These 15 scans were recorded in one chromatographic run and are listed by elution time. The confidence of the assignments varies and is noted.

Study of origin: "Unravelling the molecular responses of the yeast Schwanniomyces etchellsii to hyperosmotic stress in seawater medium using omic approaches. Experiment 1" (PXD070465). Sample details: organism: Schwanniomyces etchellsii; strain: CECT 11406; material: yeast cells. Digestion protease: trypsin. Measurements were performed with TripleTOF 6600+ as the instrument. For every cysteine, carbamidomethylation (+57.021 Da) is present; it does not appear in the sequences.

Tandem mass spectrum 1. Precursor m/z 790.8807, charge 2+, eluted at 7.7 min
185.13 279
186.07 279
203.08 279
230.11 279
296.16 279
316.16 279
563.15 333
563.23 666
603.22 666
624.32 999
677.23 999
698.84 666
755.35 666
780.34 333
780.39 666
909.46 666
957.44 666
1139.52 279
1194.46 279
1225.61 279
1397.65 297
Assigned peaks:
| m/z | ion |
|---|---|
| 624.32 | y6 |
| 780.39 | y8 +GV |
| 1139.52 | y11 +ETE |
| 755.35 | y15++ |
| 185.13 | b2 +AI |
| 957.44 | b10 |
Rank 1: AIAGEETEGVAPHDGK
Match probability: 90%

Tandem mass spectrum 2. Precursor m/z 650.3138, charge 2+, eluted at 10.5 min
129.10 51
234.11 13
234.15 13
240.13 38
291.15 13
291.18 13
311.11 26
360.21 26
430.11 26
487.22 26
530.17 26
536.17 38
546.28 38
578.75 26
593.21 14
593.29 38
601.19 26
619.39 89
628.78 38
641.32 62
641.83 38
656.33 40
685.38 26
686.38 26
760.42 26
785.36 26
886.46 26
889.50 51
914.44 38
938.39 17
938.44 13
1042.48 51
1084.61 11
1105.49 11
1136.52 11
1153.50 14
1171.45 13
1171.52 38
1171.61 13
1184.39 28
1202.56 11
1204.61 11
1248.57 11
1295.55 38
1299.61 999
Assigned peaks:
| m/z | ion |
|---|---|
| 234.15 | y2 +SK |
| 656.33 | y6 |
| 914.44 | y8 +EE |
| 1042.48 | y9 +Q |
| 1171.52 | y10 +E |
| 938.44 | b7 |
| 1153.50 | b10 +AGS |
| 129.10 | y1-H2O |
| 240.13 | b2-H2O |
| 641.32 | precursor-H2O++ |
| 1299.61 | precursor |
Rank 1: KEQEEFFAGSK
Match probability: 90%

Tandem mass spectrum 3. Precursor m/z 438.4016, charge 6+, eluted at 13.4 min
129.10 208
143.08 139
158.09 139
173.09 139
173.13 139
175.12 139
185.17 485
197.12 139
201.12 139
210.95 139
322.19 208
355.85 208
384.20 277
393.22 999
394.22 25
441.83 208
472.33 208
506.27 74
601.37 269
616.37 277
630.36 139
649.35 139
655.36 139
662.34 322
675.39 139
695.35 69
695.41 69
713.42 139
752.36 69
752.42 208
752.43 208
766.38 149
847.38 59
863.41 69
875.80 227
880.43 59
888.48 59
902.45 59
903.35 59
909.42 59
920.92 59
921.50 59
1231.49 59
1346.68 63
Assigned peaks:
| m/z | ion |
|---|---|
| 175.12 | y1 +R |
| 322.19 | y2 +F |
| 393.22 | y3 +A |
| 197.12 | y3++ |
| 655.36 | y5 +YV |
| 752.42 | y6 +P |
| 158.09 | y1-NH3 |
| 875.80 | precursor+++ |
Rank 1: VCEILDKNRPQSAPHKPYVAFR
Match probability: 60%

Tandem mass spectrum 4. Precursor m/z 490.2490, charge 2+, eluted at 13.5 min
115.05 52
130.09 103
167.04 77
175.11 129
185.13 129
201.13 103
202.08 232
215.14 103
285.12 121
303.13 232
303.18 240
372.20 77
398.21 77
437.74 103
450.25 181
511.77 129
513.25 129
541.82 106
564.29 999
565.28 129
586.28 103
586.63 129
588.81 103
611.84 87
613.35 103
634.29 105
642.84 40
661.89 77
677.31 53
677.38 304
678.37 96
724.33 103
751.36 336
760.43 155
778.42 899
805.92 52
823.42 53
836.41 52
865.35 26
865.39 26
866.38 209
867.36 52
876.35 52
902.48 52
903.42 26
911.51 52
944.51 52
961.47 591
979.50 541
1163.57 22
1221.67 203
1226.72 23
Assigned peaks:
| m/z | ion |
|---|---|
| 303.18 | y3 +GAR |
| 450.25 | y4 +F |
| 564.29 | y5 +N |
| 677.38 | y6 +L |
| 778.42 | y7 +T |
| 202.08 | b2 +SN |
| 303.13 | b3 +T |
| 437.74 | y8-H2O++ |
| 285.12 | b3-H2O |
| 398.21 | b4-H2O |
| 979.50 | precursor |
Rank 1: SNTLNFGAR
Match probability: 99%

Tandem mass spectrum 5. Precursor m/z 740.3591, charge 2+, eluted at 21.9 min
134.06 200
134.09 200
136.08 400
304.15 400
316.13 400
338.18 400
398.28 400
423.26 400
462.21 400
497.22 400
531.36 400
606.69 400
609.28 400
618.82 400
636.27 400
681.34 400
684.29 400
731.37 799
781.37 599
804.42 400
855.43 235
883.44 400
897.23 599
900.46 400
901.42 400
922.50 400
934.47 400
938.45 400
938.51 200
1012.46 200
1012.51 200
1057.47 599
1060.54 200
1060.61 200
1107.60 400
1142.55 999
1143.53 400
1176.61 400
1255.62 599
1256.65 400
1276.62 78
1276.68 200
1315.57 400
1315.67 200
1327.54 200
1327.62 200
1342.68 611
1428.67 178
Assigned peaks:
| m/z | ion |
|---|---|
| 423.26 | y3 +LYK |
| 681.34 | y5 +EE |
| 1142.55 | y9 |
| 1255.62 | y10 +I |
| 1342.68 | y11 +S |
| 338.18 | b3 +HSI |
| 1057.47 | b9 |
| 781.37 | b7-H2O |
| 1315.57 | b11-H2O |
| 136.08 | immonium Y |
Rank 1: HSISCTLEELYK
Match probability: 90%

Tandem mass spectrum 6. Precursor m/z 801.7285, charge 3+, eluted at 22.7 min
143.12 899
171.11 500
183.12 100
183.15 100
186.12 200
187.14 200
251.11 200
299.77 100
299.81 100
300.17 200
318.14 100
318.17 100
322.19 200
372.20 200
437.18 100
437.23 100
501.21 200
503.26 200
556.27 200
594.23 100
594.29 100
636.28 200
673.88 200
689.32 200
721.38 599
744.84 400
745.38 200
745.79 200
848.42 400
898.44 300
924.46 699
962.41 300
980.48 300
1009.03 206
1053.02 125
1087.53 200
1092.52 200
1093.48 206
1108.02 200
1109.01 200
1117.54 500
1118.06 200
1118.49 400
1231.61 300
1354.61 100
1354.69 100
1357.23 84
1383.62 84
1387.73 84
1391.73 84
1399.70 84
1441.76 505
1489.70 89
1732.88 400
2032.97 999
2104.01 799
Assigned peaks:
| m/z | ion |
|---|---|
| 848.42 | y8 |
| 1231.61 | y11 +FHV |
| 1441.76 | y13 +PI |
| 721.38 | y13++ |
| 1732.88 | y15 +QY |
| 924.46 | y16++ +D |
| 2032.97 | y18 +GQ |
| 2104.01 | y19 +A |
| 171.11 | b2 +GI |
| 556.27 | b6 |
| 962.41 | b9 +DQY |
| 1108.02 | y20-H2O++ |
| 143.12 | a2 |
Rank 1: GIEAGQDQYPIFHVSNQSSLGR
Match probability: 90%

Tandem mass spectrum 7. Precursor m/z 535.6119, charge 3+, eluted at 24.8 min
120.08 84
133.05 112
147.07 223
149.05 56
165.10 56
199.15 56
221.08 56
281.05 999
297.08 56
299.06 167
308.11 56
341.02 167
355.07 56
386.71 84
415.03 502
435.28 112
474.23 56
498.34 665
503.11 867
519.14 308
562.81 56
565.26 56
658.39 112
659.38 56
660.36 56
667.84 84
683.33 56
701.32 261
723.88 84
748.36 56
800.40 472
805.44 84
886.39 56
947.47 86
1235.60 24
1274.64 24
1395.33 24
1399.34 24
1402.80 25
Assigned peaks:
| m/z | ion |
|---|---|
| 498.34 | y4 |
| 805.44 | y6 +FC |
| 723.88 | y11++ |
| 701.32 | b6 |
| 800.40 | b7 +V |
| 947.47 | b8 +F |
| 474.23 | b8++ |
| 683.33 | b6-H2O |
| 120.08 | immonium F |
Rank 1: SAIHEYVFCPLIR
Match probability: 90%

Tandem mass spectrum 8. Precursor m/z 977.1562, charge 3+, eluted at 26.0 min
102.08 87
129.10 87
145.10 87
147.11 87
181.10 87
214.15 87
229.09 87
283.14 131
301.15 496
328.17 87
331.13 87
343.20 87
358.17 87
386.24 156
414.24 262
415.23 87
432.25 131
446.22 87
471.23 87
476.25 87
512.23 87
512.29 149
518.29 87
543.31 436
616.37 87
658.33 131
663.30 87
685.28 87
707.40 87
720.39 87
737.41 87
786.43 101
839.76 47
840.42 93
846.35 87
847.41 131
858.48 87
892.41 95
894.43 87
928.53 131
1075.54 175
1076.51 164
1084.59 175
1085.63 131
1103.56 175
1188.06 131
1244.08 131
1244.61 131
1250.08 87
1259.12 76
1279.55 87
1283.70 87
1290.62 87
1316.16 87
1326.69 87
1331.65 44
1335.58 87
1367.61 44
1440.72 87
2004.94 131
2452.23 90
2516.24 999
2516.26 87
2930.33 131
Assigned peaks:
| m/z | ion |
|---|---|
| 147.11 | y1 +K |
| 543.31 | y5 |
| 658.33 | y6 +D |
| 786.43 | y7 +K |
| 1084.59 | y11 |
| 1326.69 | y13 +IE |
| 2004.94 | y20 |
| 2516.24 | y25 |
| 301.15 | b3 +ATQ |
| 414.24 | b4 +L |
| 2452.23 | y25-CH4SO |
| 1250.08 | y25-NH3++ |
| 283.14 | b3-H2O |
| 737.41 | b7-H2O |
| 386.24 | a4 |
| 415.23 | MIVA internal |
Rank 1: ATQLPMIVASSQGGM(+15.99)DIEGVAAKDPDAIK
Match probability: 85%
Also possible: ATQLPM(+15.99)IVASSQGGMDIEGVAAKDPDAIK - 5%

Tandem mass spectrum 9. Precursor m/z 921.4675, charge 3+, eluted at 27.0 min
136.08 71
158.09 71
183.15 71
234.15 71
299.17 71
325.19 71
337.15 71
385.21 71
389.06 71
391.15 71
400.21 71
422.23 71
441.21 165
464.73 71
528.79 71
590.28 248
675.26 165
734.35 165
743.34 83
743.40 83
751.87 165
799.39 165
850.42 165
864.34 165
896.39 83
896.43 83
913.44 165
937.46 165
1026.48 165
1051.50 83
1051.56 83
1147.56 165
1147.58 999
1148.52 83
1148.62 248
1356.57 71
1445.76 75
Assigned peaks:
| m/z | ion |
|---|---|
| 234.15 | y2 +SK |
| 850.42 | y8 |
| 937.46 | y9 +S |
| 1147.58 | y11 +PI |
| 1445.76 | y14 +NAI |
| 743.34 | b7 |
| 913.44 | b9 +AV |
| 751.87 | b14++ |
| 799.39 | b15-H2O++ |
| 299.17 | QAV internal |
| 385.21 | PISS internal |
Rank 1: NGNSIEQAVKFENAIPISSGEELTSK
Match probability: 90%

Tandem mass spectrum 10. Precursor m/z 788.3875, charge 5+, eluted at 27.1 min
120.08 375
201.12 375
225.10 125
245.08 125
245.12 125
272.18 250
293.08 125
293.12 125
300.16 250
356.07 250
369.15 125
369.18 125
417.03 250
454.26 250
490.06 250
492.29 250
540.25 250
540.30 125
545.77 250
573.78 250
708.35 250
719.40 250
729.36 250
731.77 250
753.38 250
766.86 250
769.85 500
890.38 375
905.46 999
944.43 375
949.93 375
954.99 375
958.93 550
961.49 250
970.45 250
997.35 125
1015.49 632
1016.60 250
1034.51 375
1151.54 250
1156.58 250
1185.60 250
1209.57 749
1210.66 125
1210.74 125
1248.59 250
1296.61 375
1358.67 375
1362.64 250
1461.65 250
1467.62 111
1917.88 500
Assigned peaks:
| m/z | ion |
|---|---|
| 1209.57 | y10 |
| 1296.61 | y11 +S |
| 769.85 | y13++ +NQ |
| 958.93 | y17++ |
| 1015.49 | y18++ +I |
| 225.10 | b2 +SH |
| 753.38 | b7 |
| 719.40 | b13++ |
| 905.46 | b16++ +EQD |
| 954.99 | b17++ +V |
| 949.93 | y17-H2O++ |
| 120.08 | immonium F |
Rank 1: SHNITTVLSQKEVEQDVIGSSFNQSGYDDLDDKLR
Match probability: 90%

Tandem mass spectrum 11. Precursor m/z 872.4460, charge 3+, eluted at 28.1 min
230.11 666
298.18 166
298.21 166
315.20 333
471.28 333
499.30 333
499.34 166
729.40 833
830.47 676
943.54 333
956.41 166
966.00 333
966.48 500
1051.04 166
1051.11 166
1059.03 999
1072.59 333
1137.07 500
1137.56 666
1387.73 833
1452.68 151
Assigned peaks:
| m/z | ion |
|---|---|
| 729.40 | y6 |
| 830.47 | y7 +T |
| 943.54 | y8 +L |
| 1072.59 | y9 +E |
| 1387.73 | y12 +SVE |
| 966.00 | y18++ |
| 1059.03 | y19++ +W |
| 1137.07 | y21++ +GV |
| 499.30 | b6 |
Rank 1: TAGLGVWGGENSVSVEELTPDIKEK
Match probability: 90%

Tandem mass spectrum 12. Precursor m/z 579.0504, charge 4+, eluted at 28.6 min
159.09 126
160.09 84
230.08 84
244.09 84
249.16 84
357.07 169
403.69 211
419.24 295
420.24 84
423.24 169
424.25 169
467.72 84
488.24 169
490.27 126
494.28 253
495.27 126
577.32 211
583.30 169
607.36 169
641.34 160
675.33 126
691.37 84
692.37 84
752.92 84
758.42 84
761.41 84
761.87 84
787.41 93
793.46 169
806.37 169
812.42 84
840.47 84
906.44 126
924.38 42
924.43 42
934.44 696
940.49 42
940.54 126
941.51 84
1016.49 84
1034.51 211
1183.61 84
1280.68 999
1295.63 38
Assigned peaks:
| m/z | ion |
|---|---|
| 494.28 | y4 |
| 607.36 | y5 +L |
| 1183.61 | y9 |
| 1280.68 | y10 +P |
| 419.24 | b3 +RVY |
| 577.32 | b5 +SA |
| 806.37 | b7 +ND |
| 403.69 | b7++ |
| 934.44 | b8 +Q |
| 467.72 | b8++ |
| 583.30 | y9-H2O++ |
| 1016.49 | b9-NH3 |
| 906.44 | a8 |
| 230.08 | ND internal |
| 244.09 | DQ internal |
| 159.09 | immonium W |
Rank 1: RVYSANDQVPDKFWLAFTR
Match probability: 99%

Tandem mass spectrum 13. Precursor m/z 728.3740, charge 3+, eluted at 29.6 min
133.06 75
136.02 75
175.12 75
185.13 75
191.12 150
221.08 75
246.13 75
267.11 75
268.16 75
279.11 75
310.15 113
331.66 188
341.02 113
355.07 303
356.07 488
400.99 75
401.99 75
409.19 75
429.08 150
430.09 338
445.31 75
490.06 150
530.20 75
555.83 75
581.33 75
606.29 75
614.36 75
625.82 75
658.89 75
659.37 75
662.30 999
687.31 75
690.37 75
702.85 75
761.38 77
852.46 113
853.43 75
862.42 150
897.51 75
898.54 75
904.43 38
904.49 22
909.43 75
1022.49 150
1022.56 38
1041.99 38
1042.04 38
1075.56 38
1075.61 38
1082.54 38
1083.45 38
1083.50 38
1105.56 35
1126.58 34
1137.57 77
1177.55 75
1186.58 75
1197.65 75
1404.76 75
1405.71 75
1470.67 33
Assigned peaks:
| m/z | ion |
|---|---|
| 175.12 | y1 +R |
| 662.30 | y6 |
| 331.66 | y6++ |
| 761.38 | y7 +V |
| 862.42 | y8 +T |
| 909.43 | b8 |
| 1137.57 | b10 +LD |
| 625.82 | b11++ +L |
| 853.43 | b16++ |
| 852.46 | y16-NH3++ |
| 702.85 | b13-H2O++ |
| 191.12 | a2 |
Rank 1: FAEDPIHVLDLATVPSDTSR
Match probability: 90%

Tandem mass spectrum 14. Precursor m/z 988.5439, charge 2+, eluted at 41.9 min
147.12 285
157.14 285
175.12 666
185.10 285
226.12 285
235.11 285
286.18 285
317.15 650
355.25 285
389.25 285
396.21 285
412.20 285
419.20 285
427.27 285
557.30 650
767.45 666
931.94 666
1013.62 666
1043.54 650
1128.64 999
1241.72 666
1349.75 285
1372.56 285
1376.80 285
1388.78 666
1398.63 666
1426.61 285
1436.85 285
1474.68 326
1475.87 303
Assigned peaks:
| m/z | ion |
|---|---|
| 389.25 | y3 +TIR |
| 1013.62 | y9 |
| 1128.64 | y10 +D |
| 1241.72 | y11 +I |
| 1388.78 | y12 +F |
| 286.18 | b3 +AIT |
| 157.14 | a2 |
| 317.15 | TSQ internal |
Rank 1: AITSQSFIDNIANVLTIR
Match probability: 90%

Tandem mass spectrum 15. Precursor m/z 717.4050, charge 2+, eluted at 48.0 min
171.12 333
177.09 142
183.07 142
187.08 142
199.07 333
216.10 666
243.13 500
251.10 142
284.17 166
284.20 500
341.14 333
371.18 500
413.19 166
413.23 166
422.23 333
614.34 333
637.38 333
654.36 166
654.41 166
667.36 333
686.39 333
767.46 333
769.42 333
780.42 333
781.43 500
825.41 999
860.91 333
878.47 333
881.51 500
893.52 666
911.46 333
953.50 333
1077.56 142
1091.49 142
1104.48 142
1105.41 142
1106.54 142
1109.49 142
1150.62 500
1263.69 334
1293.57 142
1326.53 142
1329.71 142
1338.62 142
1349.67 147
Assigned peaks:
| m/z | ion |
|---|---|
| 780.42 | y6 |
| 893.52 | y7 +I |
| 1150.62 | y9 +EQ |
| 1263.69 | y10 +I |
| 284.20 | b3 +GII |
| 413.23 | b4 +E |
| 767.46 | b7 +QIL |
Rank 1: GIIEQILEFFPK
Match probability: 98%